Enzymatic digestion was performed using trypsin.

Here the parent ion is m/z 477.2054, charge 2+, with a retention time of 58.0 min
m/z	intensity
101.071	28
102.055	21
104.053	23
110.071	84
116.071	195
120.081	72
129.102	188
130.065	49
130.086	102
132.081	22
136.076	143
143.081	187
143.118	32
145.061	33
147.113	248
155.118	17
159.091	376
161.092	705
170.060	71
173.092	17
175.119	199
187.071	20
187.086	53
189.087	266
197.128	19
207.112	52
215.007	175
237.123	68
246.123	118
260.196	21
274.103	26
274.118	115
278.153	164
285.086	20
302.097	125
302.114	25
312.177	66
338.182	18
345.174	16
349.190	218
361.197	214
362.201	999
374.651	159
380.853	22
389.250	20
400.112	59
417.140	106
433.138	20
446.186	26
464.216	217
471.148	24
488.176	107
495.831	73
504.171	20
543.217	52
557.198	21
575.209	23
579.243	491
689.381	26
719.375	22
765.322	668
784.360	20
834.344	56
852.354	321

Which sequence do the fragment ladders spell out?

The precursor sits at m/z 477.2054 with charge 2+, so the neutral mass is 952.396 Da.

y fragments, read from the C-terminus, starting with one water and one proton (19.018):
y1 147.113: +128.095 = K
y2 278.153: +131.040 = M
y3 349.190: +71.037 = A
y4 464.216: +115.026 = D
y5 579.243: +115.027 = D
y6 765.322: +186.079 = W
y7 852.354: +87.032 = S
The last y ion falls 101.05 short of MH+, which corresponds to T

The assignment is TSWDDAMK, and calculation gives its mass as 952.396 Da.

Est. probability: 99%
What each peak is:
104.053	immonium M
129.102	y1-H2O
130.086	y1-NH3
147.113	y1
159.091	immonium W
161.092	a2
187.071	int DA
189.087	b2
246.123	int SW-CO
274.118	int SW
278.153	y2
302.097	int DDA
302.114	int WD
349.190	y3
374.651	y6-NH3 2+
417.140	int WDD
433.138	int DDAM
464.216	y4
488.176	int WDDA
504.171	int SWDD
579.243	y5
765.322	y6
834.344	y7-H2O
852.354	y7